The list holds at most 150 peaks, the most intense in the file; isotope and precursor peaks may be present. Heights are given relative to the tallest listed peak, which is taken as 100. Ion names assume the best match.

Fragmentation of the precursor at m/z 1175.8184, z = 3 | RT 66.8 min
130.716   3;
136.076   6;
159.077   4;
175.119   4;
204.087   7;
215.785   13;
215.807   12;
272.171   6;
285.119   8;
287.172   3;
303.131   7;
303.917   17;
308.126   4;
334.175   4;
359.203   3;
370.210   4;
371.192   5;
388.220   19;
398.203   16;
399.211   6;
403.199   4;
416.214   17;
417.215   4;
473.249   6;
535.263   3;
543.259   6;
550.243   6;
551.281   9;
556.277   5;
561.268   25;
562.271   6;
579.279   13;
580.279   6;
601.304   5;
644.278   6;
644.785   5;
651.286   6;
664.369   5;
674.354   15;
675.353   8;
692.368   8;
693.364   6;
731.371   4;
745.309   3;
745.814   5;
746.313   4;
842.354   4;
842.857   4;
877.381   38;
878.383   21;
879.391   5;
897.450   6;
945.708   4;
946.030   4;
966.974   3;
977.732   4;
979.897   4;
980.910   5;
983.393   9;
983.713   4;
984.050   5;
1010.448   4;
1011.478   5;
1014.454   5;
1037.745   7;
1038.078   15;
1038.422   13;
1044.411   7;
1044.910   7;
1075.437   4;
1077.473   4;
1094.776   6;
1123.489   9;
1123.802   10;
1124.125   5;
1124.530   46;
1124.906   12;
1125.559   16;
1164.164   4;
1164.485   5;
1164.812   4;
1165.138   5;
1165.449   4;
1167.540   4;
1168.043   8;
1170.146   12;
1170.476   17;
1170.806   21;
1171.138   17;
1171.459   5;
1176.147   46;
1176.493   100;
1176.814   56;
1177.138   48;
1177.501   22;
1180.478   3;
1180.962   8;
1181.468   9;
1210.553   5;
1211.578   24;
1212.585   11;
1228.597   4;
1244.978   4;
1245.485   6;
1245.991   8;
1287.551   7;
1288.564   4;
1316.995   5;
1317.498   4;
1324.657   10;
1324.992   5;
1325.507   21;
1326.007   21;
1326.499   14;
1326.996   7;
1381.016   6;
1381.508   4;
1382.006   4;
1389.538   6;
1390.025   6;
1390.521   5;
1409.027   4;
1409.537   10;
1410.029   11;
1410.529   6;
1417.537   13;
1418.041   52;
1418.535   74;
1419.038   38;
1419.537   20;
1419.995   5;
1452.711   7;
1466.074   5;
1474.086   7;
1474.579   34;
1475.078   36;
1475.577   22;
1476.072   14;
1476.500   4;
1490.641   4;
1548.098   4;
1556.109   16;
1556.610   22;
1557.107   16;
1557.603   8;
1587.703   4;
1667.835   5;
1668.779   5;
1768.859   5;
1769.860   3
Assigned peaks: 175.119 = y1 +R, 550.243 = y5, 651.286 = y6 +T, 877.381 = y8 +PE, 1014.454 = y9 +H, 1287.551 = y11 +LC[Carbamidomethyl], 644.278 = y11^2, 745.309 = y13^2 +SD, 842.354 = y15^2 +GH, 1180.478 = y20^2, 1244.978 = y21^2 +E, 1417.537 = y24^2 +GQC[Carbamidomethyl], 1474.086 = y25^2 +L, 159.077 = b2 +TG, 303.131 = b4 +SG, 416.214 = b5 +L, 579.279 = b6 +Y, 692.368 = b7 +L, 1409.027 = y24-NH3^2, 285.119 = b4-H2O, 398.203 = b5-H2O, 561.268 = b6-H2O, 674.354 = b7-H2O, 731.371 = b8-H2O, 388.220 = a5, 551.281 = a6, 664.369 = a7, 1170.146 = prec-NH3^3, 334.175 = int. GLY, 136.076 = imm Y, 417.215 = b5 M+1, 562.271 = b6-H2O M+1, 580.279 = b6 M+1, 675.353 = b7-H2O M+1, 745.814 = y13^2 M+1, 746.313 = y13^2 M+2, 842.857 = y15^2 M+1, 878.383 = y8 M+1, 879.391 = y8 M+2, 1170.476 = prec-NH3^3 M+1, 1170.806 = prec-NH3^3 M+2, 1171.138 = prec-NH3^3 M+3, 1245.485 = y21^2 M+1, 1245.991 = y21^2 M+2, 1288.564 = y11 M+1, 1409.537 = y24-NH3^2 M+1, 1410.029 = y24-NH3^2 M+2, 1410.529 = y24-NH3^2 M+3
ID: TGSGLYLGQC[Carbamidomethyl]ELC[Carbamidomethyl]EC[Carbamidomethyl]NGHSDLC[Carbamidomethyl]HPETGAC[Carbamidomethyl]SR
P(correct): 99%
Competing matches: none
PTMs: carbamidomethylation on C10, carbamidomethylation on C13, carbamidomethylation on C15, carbamidomethylation on C22 and carbamidomethylation on C29
Bond coverage: 15 of 30
Residues whose order the peaks leave open: T1-G2, S3-G4, G8-C10, L12-N16, G17-H18, S19-D20, L21-C22, P24-E25, G27-S30

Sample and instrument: organism=Mus musculus. For digestion, trypsin was used. The fragmentation method was HCD, and the measurements were made on Q Exactive HF-X.